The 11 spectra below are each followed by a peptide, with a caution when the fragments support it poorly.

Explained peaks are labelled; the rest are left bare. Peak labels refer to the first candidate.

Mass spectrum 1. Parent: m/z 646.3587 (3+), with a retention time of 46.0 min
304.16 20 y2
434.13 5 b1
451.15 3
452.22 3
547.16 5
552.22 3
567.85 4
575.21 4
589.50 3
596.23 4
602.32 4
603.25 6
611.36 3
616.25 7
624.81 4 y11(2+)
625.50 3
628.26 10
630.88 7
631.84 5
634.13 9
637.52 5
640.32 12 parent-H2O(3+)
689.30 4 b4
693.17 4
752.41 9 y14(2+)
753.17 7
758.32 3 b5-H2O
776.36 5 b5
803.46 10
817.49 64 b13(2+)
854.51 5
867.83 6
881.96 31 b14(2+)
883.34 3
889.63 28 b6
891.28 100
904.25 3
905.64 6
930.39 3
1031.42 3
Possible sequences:
1. (+304.21)-EVGVSITGTTVREER: 99%

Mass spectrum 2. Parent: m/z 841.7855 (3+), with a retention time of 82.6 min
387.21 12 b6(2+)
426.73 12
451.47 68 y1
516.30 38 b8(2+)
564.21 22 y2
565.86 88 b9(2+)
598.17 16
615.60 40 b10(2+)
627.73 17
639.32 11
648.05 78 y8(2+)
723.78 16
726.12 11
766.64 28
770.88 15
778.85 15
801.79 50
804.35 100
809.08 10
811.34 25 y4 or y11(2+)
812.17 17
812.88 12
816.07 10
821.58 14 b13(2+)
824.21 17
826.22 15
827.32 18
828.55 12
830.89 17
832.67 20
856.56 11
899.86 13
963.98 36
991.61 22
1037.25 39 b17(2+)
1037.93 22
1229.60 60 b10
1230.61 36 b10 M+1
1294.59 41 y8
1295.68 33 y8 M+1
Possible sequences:
1. (+304.21)-ASPAAAEEVVPEWASC(+57.02)LK(+304.21): 60%
2. another sequence or form: 40%

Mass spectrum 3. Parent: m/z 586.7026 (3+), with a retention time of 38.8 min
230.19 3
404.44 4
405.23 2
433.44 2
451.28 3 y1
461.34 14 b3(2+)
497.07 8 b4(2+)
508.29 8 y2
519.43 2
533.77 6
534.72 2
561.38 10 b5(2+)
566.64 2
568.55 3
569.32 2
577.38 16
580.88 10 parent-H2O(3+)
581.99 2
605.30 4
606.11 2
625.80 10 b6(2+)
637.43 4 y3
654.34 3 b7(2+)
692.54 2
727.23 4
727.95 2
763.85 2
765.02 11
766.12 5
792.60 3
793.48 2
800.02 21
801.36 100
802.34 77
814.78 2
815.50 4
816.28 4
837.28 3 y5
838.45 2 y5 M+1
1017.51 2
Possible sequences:
1. (+304.21)-K(+304.21)ALAEEGK(+304.21): 99%

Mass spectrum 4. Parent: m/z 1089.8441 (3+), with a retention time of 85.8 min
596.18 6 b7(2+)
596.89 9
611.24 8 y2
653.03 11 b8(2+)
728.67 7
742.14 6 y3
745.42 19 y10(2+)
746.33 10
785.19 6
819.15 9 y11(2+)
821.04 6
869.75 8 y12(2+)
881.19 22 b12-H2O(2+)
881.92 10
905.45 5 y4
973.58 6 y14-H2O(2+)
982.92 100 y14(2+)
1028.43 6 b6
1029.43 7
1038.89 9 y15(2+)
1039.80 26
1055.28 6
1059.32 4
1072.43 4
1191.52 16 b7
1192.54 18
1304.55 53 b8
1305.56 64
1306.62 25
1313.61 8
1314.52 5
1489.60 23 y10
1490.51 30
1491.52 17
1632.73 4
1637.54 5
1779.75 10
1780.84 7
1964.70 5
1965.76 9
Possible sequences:
1. (+304.21)-GETYC(+57.02)LYLPETFPEDGGEYMC(+57.02)K(+304.21): 90%

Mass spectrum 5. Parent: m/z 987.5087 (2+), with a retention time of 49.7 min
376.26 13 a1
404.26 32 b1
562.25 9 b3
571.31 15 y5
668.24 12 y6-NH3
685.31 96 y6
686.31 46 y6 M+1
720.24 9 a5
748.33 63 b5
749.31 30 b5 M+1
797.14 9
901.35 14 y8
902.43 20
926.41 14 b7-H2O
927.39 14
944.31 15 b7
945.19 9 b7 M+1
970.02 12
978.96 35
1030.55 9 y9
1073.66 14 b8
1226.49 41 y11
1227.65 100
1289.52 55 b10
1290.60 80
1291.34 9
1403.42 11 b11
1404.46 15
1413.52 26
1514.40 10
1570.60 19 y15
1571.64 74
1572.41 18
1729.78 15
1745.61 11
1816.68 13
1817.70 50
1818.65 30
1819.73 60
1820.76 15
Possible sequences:
1. (+304.21)-VGTGEPVETDNPVEAR: 90%

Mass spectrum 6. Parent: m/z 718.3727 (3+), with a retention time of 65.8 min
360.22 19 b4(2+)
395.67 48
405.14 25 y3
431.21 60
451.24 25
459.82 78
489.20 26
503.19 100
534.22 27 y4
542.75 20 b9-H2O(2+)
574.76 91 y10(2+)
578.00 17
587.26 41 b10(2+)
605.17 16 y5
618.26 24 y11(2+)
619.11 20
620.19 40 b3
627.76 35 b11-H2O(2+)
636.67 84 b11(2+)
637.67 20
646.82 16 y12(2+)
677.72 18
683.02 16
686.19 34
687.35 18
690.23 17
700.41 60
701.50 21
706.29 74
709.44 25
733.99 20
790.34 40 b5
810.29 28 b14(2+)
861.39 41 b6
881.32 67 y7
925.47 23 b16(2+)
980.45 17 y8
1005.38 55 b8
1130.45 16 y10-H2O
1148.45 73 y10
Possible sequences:
1. (+304.21)-SVEVAAGSPAVFEAETER: 99%

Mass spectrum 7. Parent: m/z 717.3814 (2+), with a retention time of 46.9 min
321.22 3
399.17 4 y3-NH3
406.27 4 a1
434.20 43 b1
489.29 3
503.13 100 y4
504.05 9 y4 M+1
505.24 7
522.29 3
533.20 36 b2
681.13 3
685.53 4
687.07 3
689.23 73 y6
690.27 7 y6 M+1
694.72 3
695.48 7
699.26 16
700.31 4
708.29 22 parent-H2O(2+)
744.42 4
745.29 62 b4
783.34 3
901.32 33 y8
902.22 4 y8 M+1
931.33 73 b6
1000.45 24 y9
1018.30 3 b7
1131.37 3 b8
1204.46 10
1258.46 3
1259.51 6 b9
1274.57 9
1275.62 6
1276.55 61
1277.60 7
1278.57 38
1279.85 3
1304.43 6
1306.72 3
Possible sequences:
1. (+304.21)-EVPDADSLQR: 99%

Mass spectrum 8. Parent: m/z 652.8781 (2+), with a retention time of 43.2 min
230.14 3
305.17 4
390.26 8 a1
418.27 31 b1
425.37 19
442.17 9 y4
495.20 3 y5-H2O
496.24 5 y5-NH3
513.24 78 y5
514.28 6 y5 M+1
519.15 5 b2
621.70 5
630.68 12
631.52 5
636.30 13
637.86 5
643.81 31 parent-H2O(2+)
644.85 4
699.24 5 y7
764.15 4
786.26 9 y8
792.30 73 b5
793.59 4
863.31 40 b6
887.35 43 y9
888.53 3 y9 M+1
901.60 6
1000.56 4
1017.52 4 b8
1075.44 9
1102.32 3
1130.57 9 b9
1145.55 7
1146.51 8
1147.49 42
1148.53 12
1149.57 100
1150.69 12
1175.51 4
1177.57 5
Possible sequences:
1. (+304.21)-LTSGEAPGIR: 99%

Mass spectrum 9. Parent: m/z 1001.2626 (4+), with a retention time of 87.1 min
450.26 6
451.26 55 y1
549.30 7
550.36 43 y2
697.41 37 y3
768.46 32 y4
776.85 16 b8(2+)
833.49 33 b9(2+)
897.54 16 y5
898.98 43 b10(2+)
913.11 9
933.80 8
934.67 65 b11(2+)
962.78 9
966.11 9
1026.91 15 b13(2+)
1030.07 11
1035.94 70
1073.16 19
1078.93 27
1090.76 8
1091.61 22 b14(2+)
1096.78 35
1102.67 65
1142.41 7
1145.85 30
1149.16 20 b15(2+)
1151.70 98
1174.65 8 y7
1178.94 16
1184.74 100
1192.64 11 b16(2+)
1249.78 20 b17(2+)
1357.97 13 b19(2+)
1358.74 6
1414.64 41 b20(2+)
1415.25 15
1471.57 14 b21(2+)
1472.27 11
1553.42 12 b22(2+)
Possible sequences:
1. (+304.21)-LTEDEVEK(+304.21)LMAGQEDSNGC(+57.02)INYEAFVK(+304.21): 99%

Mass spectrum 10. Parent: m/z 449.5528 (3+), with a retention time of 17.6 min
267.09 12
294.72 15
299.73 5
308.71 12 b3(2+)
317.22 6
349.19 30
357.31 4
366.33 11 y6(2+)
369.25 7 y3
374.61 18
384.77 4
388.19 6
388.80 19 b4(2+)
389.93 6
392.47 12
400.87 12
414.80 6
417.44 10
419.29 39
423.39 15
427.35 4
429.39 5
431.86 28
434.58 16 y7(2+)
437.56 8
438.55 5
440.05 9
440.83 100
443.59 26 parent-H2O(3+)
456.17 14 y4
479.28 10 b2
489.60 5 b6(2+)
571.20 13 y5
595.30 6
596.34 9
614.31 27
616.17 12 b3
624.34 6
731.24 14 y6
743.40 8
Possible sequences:
1. (+304.21)-SSHC(+57.02)DSPPR: 99%

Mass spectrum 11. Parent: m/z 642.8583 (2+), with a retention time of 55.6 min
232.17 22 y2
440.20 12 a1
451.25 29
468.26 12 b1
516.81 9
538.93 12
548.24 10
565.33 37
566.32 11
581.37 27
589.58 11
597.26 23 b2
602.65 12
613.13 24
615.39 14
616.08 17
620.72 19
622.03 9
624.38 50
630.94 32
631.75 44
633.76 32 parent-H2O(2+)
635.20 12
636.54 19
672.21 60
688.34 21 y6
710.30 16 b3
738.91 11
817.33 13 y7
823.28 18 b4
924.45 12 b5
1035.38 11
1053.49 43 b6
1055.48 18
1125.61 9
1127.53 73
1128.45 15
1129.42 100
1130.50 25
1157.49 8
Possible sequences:
1. (+304.21)-YEILTEGR: 99%

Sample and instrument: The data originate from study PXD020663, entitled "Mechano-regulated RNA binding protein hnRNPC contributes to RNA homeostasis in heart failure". The sample derives from Homo sapiens. The digesting enzyme was trypsin. Spectra were acquired by CID fragmentation; the instrument was Orbitrap Fusion Lumos. The fragment scans are low resolution (about ±0.5 m/z).